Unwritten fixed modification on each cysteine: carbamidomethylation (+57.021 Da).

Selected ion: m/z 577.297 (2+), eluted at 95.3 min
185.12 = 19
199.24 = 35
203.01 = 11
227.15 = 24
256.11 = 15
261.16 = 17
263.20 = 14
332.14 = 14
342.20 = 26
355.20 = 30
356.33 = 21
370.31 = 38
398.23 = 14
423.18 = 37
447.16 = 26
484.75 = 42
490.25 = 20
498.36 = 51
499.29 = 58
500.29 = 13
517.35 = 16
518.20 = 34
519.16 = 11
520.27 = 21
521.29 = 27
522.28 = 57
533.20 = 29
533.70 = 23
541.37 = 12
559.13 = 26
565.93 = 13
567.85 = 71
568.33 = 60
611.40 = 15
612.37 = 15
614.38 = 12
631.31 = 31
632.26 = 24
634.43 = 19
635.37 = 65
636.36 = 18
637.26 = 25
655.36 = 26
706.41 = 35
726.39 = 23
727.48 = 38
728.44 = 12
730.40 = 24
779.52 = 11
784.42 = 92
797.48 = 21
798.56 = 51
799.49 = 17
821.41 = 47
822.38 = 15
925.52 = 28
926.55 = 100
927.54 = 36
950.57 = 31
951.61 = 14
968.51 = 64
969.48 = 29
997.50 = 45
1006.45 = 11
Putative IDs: {"SPFDAIVFEK at M+1": "very likely"}
Mods: none
Elemental formula: C55H81N11O16
Calculated mass: 1151.5863 Da
Share of listed intensity explained: 35%
Cleavages seen: 7 of 9
Measured neutral mass: 1152.579 Da (M+1 peak)
Order not fixed by the main ion series: S1-P2, F8-E9
Annotation:
m/z 423.18: y3
m/z 522.28: y4
m/z 635.37: y5
m/z 706.41: y6
m/z 821.41: y7
m/z 968.51: y8
m/z 484.75: y8 2+
m/z 185.12: b2
m/z 332.14: b3
m/z 447.16: b4
m/z 518.20: b5
m/z 631.31: b6
m/z 730.40: b7
m/z 1006.45: b9
m/z 490.25: a5
m/z 567.85: parent-H2O 2+
m/z 519.16: b5 13C
m/z 636.36: y5 13C
m/z 822.38: y7 13C
m/z 969.48: y8 13C

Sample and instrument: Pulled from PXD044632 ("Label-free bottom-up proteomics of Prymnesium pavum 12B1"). In terms of species, the sample is from Prymnesium parvum. Experimental condition: strain: 12B1; material: lyophilized cell pellet; extract: tryptic peptides (urea/SDS lysate). For digestion, trypsin was used. How were the spectra acquired? On Orbitrap Fusion, using CID. Fragment m/z values are accurate only to about 0.5.